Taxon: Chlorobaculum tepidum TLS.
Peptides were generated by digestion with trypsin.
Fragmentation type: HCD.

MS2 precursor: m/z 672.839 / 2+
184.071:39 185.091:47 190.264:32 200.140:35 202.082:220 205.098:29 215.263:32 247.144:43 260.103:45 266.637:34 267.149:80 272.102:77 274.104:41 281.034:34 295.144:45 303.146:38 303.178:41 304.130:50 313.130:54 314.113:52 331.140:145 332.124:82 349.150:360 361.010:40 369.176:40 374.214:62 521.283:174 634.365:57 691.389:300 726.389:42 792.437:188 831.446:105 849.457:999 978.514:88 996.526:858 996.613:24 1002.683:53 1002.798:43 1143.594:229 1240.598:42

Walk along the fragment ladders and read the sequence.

The 2+ precursor at m/z 672.839 corresponds to a neutral mass of 1343.663 Da.

y ladder (C-terminus first), start = water + proton (19.018):
y? 303.178: +284.160 = maybe Q + R; order not shown
y? 374.214: +71.036 = A
y? 521.283: +147.069 = F
y? 634.365: +113.082 = L/I
y? 691.389: +57.024 = G
y? 792.437: +101.048 = T
y? 849.457: +57.020 = G
y? 996.526: +147.069 = F
y? 1143.594: +147.068 = F
The last y ion falls 201.08 short of MH+, which corresponds to maybe N + S; order not shown

The b-ion series, read from the N-terminus, with a start of 1.007 (one proton):
b2 202.082: +201.075 = maybe N + S; order not shown
b3 349.150: +147.068 = F

The steps fix [201.075 Da]FFGTGLFA[284.160 Da], where a mass stands for residues that they leave open. Read L as L or I.

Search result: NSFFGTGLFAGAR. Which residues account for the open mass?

201.075 = NS (calculated 201.075)
284.160 = GAR (calculated 284.160)
Whole peptide: calculated 1343.662 Da, measured 1343.663.

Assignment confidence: 0.99
Peak assignments:
184.071	b(2)-H2O
202.082	b(2)
205.098	FG internal
267.149	FF-CO internal
295.144	FF internal
303.178	y(3)
331.140	b(3)-H2O
332.124	b(3)-NH3
349.150	b(3)
374.214	y(4)
521.283	y(5)
634.365	y(6)
691.389	y(7)
792.437	y(8)
831.446	y(9)-H2O
849.457	y(9)
978.514	y(10)-H2O
996.526	y(10)
1143.594	y(11)